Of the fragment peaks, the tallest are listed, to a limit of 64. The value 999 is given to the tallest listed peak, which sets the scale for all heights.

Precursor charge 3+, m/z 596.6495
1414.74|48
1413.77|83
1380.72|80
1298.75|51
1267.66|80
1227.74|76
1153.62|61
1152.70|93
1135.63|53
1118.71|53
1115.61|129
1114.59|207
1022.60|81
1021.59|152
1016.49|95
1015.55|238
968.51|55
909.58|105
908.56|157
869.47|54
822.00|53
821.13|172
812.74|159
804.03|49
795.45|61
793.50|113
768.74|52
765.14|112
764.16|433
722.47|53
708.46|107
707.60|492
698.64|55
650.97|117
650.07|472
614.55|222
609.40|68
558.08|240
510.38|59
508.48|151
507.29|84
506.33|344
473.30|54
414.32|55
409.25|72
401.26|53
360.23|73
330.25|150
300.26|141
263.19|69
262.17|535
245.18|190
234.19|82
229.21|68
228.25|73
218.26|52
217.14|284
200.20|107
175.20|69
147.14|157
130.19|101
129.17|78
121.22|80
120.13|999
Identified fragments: 147.14 y1 +K | 409.25 y3 +FD | 506.33 y4 +P | 1015.55 y8 | 508.48 y8²⁺ | 1114.59 y9 +V | 558.08 y9²⁺ | 1227.74 y10 +L | 614.55 y10²⁺ | 1298.75 y11 +A | 650.07 y11²⁺ | 1413.77 y12 +D | 707.60 y12²⁺ | 821.13 y14²⁺ +NL | 129.17 y1-H2O | 130.19 y1-NH3 | 698.64 y12-H2O²⁺ | 473.30 b4-NH3 | 234.19 a2 | 245.18 y2-NH3 or b2-NH3 | 262.17 y2 or b2 | 764.16 y13²⁺ or b13²⁺ | 120.13 F immonium | 507.29 y4 iso1 | 1016.49 y8 iso1 | 1115.61 y9 iso1 | 1414.74 y12 iso1
Proposed sequence: FNLDALVTH[Carbamidomethyl]TLPFDK
Confidence in the match: 70%
Measured neutral mass: 1786.927 Da

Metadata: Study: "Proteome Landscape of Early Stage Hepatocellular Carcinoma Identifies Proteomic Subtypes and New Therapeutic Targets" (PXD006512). Species: Homo sapiens. The digest was prepared with trypsin. Setup: Orbitrap Fusion, HCD. MS2 resolution: low (0.5 m/z tolerance).